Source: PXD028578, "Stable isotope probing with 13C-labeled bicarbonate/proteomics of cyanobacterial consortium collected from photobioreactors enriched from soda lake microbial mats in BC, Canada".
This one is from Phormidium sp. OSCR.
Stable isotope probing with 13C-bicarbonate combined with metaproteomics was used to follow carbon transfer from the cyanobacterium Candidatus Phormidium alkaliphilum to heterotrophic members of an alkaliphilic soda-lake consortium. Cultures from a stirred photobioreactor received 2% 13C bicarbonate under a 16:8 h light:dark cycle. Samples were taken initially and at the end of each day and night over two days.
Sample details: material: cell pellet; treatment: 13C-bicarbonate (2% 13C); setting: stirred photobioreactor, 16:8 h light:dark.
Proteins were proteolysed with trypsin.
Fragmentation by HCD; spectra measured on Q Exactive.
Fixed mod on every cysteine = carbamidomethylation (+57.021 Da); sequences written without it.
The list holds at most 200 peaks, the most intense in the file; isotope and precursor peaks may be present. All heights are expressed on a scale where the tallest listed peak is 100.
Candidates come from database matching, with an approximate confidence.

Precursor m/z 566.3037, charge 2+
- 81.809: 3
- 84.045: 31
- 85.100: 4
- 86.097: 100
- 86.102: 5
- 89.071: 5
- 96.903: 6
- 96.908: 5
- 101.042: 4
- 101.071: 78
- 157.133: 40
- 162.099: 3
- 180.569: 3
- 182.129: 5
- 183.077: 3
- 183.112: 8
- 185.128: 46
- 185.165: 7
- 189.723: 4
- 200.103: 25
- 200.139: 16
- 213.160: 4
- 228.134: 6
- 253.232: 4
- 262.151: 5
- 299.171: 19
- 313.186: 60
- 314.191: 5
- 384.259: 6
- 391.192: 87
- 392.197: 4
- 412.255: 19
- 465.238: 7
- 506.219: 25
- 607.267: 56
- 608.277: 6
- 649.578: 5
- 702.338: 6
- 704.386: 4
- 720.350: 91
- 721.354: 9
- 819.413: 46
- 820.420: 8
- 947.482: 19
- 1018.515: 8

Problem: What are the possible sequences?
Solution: IAQVLTDSRE
Confidence in the match: very strong, 99%

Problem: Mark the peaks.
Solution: 84.045 is E-H2O immonium | 86.097 is L/I immonium | 101.071 is Q immonium | 157.133 is a2+ | 185.128 is b2+ | 185.165 is int VL-CO | 200.103 is int AQ | 200.139 is int QV-CO | 213.160 is int VL | 228.134 is int QV | 299.171 is int AQV | 313.186 is b3+ | 314.191 is b3+ M+1 | 384.259 is a4+ | 391.192 is y3+ | 392.197 is y3+ M+1 | 412.255 is b4+ | 465.238 is y8-H2O++ | 506.219 is y4+ | 607.267 is y5+ | 702.338 is y6-H2O+ | 720.350 is y6+ | 721.354 is y6+ M+1 | 819.413 is y7+ | 820.420 is y7+ M+1 | 947.482 is y8+ | 1018.515 is y9+

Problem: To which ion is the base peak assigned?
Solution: The peak at m/z 86.097 is the ion L/I immonium, which here means the immonium ion of leucine or isoleucine.

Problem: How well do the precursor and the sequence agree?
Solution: The calculated m/z is 566.3039, so the error is -0.3 ppm.